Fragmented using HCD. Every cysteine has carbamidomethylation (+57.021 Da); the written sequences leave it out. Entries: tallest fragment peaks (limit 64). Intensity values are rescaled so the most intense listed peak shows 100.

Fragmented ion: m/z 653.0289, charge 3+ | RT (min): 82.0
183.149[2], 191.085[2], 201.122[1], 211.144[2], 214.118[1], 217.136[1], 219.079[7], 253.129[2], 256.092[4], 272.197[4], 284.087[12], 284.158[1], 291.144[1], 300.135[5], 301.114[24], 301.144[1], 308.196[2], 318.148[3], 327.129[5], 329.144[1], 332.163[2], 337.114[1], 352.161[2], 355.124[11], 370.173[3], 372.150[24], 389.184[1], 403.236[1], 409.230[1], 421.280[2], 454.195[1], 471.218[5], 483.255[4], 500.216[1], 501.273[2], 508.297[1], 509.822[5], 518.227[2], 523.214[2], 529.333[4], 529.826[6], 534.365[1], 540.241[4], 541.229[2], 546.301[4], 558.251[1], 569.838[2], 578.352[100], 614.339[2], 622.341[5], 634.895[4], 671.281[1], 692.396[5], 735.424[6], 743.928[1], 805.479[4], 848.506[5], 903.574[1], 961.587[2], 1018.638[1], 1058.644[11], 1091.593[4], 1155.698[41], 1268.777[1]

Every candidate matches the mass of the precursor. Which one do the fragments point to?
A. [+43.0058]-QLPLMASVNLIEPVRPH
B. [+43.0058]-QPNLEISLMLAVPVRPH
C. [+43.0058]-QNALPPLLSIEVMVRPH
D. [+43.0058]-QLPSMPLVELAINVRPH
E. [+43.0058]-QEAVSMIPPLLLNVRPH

Select E ([+43.0058]-QEAVSMIPPLLLNVRPH).

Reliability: very high, 99%
Fragment annotation:
y(10)++	578.352
y(10)	1155.698
b(2)	301.114
b(3)	372.150
b(2)-NH3	284.087
b(3)-NH3	355.124
y(9)	1058.644
int(SM)	219.079
y(9)++	529.826
y(6)	735.424
y(5)	622.341
y(7)	848.506
b(4)	471.218
int(VSM-H2O)	300.135
y(11)++	634.895
b(5)-H2O	540.241
int(VSM)	318.148
y(8)	961.587
int(SM-CO)	191.085
y(10)-NH3++	569.838
int(IPPL)	421.280
y(2)	253.129
int(IP)	211.144
int(SMI)	332.163
int(IPP)	308.196
int(IP-CO)	183.149
b(5)-NH3	541.229
y(4)	508.297
int(NV)	214.118
y(13)++	743.928
b(5)	558.251
int(AVSM)	389.184
y(11)	1268.777
y(3)	409.230
b(4)-NH3	454.195
b(6)-H2O	671.281
int(PPLLL)	534.365